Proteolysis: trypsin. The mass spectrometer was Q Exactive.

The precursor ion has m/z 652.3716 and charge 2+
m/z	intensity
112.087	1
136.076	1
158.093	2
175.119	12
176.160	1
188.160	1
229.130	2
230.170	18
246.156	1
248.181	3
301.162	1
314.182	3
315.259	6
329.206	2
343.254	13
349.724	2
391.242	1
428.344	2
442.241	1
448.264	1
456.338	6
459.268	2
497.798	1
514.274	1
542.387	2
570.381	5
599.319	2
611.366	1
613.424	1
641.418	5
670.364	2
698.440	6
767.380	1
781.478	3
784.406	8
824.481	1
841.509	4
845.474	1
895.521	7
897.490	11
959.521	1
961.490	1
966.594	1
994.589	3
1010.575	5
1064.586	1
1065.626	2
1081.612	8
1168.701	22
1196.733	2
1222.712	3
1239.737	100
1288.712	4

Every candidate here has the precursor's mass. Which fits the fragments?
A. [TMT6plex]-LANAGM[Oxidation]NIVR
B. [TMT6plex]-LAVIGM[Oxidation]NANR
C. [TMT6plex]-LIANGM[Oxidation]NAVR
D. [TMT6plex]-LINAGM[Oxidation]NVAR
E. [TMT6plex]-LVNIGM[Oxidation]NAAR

D: [TMT6plex]-LINAGM[Oxidation]NVAR. The number of matched b and y ions is 3 for A, 3 for B, 9 for C, 11 for D and 4 for E.

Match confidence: secure
Labelled peaks: 230.17 [cleaved tag] | 343.25 [b1] | 175.12 [y1] | 897.49 [y9-CH4SO] | 784.41 [y8-CH4SO] | 895.52 [b7-CH4SO] | 315.26 [a1] | 698.44 [b5] | 456.34 [b2] | 570.38 [b3] | 641.42 [b4] | 781.48 [b6-CH4SO] | 994.59 [b8-CH4SO] | 1065.63 [b9-CH4SO] | 158.09 [y1-NH3] | 229.13 [y2-NH3] | 670.36 [y7-CH4SO] | 459.27 [y4] | 428.34 [a2] | 542.39 [a3] | 112.09 [imm(R-NH3)] | 959.52 [b7] | 961.49 [y9] | 442.24 [y4-NH3] | 246.16 [y2] | 613.42 [a4] | 845.47 [b6]